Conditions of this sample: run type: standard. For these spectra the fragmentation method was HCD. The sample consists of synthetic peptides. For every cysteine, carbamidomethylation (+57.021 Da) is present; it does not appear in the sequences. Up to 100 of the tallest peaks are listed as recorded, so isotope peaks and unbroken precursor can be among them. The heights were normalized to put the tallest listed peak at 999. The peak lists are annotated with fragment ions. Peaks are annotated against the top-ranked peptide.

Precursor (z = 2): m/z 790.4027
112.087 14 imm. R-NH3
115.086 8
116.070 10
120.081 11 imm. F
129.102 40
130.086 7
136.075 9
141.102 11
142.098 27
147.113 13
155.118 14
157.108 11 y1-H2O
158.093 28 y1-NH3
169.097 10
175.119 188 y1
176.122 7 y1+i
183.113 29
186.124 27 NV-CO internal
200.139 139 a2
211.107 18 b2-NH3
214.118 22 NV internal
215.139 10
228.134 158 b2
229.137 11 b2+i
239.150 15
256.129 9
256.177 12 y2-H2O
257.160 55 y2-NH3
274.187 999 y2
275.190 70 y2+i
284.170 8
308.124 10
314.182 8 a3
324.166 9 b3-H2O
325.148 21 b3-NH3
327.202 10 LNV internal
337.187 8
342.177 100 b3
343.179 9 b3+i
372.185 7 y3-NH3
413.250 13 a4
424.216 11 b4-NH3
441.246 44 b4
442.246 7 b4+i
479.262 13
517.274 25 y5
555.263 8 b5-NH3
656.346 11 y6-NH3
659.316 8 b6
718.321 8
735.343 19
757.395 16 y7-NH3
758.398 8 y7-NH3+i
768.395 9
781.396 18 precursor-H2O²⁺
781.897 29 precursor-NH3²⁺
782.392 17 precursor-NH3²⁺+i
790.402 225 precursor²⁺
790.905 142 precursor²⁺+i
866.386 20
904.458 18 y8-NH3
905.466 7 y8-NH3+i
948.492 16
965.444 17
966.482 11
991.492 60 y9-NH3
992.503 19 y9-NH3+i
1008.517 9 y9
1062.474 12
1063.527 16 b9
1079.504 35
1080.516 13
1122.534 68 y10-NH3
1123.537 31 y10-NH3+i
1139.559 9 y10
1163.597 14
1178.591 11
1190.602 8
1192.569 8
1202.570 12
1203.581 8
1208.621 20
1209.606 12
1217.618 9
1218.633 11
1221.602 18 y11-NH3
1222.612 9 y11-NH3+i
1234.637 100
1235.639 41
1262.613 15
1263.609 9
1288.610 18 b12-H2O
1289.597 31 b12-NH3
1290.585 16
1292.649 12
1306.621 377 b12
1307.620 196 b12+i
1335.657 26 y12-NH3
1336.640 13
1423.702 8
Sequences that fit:
#1 NLNVMSFTRGADVR (confidence 90%)
Mods: none; Calculated monoisotopic mass: 1578.7937 Da; Error: -1.8 ppm; Intensity explained: 82%; Precursor neutral mass: 1578.791 Da